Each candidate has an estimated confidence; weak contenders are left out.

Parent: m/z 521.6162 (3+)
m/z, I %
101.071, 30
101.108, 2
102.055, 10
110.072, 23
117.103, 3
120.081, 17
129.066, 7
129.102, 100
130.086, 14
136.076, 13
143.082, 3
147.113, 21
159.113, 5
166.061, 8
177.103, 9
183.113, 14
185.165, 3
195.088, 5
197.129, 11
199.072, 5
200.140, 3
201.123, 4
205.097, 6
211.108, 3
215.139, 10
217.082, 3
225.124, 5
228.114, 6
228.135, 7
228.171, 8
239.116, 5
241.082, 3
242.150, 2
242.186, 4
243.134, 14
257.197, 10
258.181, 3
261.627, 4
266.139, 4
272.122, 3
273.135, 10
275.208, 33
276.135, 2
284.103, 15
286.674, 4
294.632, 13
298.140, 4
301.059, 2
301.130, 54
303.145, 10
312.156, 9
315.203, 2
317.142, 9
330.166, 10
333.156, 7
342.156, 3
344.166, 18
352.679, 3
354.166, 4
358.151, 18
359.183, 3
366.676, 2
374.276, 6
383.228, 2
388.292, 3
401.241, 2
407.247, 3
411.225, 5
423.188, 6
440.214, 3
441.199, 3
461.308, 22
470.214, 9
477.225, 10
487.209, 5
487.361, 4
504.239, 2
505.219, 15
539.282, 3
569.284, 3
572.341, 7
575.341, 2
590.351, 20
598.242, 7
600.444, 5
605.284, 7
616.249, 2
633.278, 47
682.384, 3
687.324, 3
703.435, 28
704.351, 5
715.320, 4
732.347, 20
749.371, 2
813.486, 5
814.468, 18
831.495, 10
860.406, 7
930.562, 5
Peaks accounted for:
y1-H2O	129.102
b2	301.130
b5	633.278
y2	275.208
imm Q	101.071
y6	703.435
imm H	110.072
y4	461.308
y1	147.113
y5	590.351
b6	732.347
b3	358.151
y7-NH3	814.468
imm F	120.081
b4	505.219
y1-NH3	130.086
internal LE	243.134
imm Y	136.076
y2-H2O	257.197
internal LE-CO	215.139
a4	477.225
a2	273.135
y7	831.495
imm E	102.055
internal LES	330.166
internal LES-H2O	312.156
internal GF-CO	177.103
b5 2+	317.142
internal HGFQ	470.214
internal VK	228.171
b7	860.406
internal GFQ	333.156
y5-H2O	572.341
internal QV	228.135
a5	605.284
internal GF	205.097
y3	374.276
a6	704.351
internal ES-H2O	199.072
b4-H2O	487.209
internal HG	195.088
y8	930.562
y7-H2O	813.486
internal LE-H2O	225.124
y5-H2O 2+	286.674
b6-NH3	715.320
internal ES	217.082
internal HGF	342.156
y2-NH3	258.181
y7-H2O 2+	407.247
internal QV-CO	200.140
internal FQ	276.135
b6 2+	366.676
b5-NH3	616.249
imm K	101.108
internal SVK	315.203
internal QL	242.150
Assignment: YHGFQVQLESVKK - 0.99
PTMs: none | Share of listed intensity explained: 77% | Species: Mus musculus | Observed mass: 1561.827 Da

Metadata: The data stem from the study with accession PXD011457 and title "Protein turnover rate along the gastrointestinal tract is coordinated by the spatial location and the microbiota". Source organism: Mus musculus. Recorded for this sample: fraction: SAX fraction pH 3. Digestion enzyme: trypsin. Fragmentation used: HCD.